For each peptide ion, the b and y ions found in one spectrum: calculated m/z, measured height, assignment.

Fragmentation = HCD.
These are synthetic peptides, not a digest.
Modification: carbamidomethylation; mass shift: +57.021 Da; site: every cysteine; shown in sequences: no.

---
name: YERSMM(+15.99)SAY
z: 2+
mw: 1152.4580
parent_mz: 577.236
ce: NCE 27
mz_values: [182.081,253.118,293.113,340.150,407.665,449.214,451.181,486.699,487.186,536.246,667.287,814.322,861.359,901.354,972.391,990.402]
intensity_values: [93,21,8,6,23,8,48,18,10,8,18,42,10,51,100,6]
label: ["y1","y2","b2","y3","b6 2+","b3","b7 2+","b8 2+","y4","b4","b5","b6","y7","b7","b8","y8"]

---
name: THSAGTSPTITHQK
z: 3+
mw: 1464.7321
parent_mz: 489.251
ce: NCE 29
mz_values: [147.113,239.114,275.171,326.146,412.230,412.735,454.204,456.251,477.238,513.278,555.252,596.291,614.320,626.362,642.284,660.321,727.410,824.462,840.385,911.495]
intensity_values: [19,94,14,16,20,100,18,5,21,67,24,6,19,40,48,6,55,56,7,15]
label: ["y1","b2","y2","b3","y3","y7 2+","b5","y8 2+","b10 2+","y4","b6","b12 2+","y12 2+","y5","b7","b13 2+","y6","y7","b9","y8"]

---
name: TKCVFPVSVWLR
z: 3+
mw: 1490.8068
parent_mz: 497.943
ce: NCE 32
mz_values: [175.119,230.150,245.128,288.203,318.662,367.189,390.181,428.756,474.282,489.249,573.351,636.317,660.383,733.370,759.451,832.439,856.504,919.471]
intensity_values: [10,3,1,6,2,10,3,6,34,9,17,21,100,2,16,3,21,2]
label: ["y1","b2","b4 2+","y2","b5 2+","b6 2+","b3","y7 2+","y3","b4","y4","b5","y5","b6","y6","b7","y7","b8"]

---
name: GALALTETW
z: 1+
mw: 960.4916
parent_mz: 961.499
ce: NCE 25
mz_values: [205.097,242.150,306.145,313.187,426.271,435.187,527.319,536.235,649.319,656.361,720.356,757.409,833.440]
intensity_values: [5,25,32,100,79,7,79,33,32,79,17,98,10]
label: ["y1","b3","y2","b4","b5","y3","b6","y4","y5","b7","y6","b8","y7"]

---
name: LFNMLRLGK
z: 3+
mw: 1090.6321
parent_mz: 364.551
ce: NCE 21
mz_values: [147.113,204.134,261.160,317.218,359.226,416.247,473.319,489.781,586.404,717.444,775.428,831.487]
intensity_values: [2,2,6,2,6,67,3,100,13,11,1,3]
label: ["y1","y2","b2","y3","y6 2+","y7 2+","y4","y8 2+","y5","y6","b6","y7"]

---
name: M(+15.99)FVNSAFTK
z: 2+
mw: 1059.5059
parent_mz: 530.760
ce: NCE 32
mz_values: [147.113,248.160,295.111,394.180,395.229,466.266,508.222,553.298,595.254,667.341,766.409,913.478]
intensity_values: [41,46,49,40,35,15,1,32,1,100,92,25]
label: ["y1","y2","b2","b3","y3","y4","b4","y5","b5","y6","y7","y8"]

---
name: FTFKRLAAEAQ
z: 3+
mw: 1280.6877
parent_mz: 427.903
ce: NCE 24
mz_values: [147.076,218.114,249.123,432.758,468.277,517.293,524.287,532.798,567.817,568.317,864.509,935.546]
intensity_values: [32,6,16,5,15,1,9,71,6,100,2,1]
label: ["y1","y2","b2","b7 2+","b8 2+","y9 2+","b4","b9 2+","y10 2+","b10 2+","b7","b8"]

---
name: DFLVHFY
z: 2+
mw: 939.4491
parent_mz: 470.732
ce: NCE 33
mz_values: [182.081,263.103,329.150,339.684,376.187,466.208,565.277,612.314,678.361]
intensity_values: [16,54,32,3,7,100,46,3,50]
label: ["y1","b2","y2","y5 2+","b3","y3","y4","b5","y5"]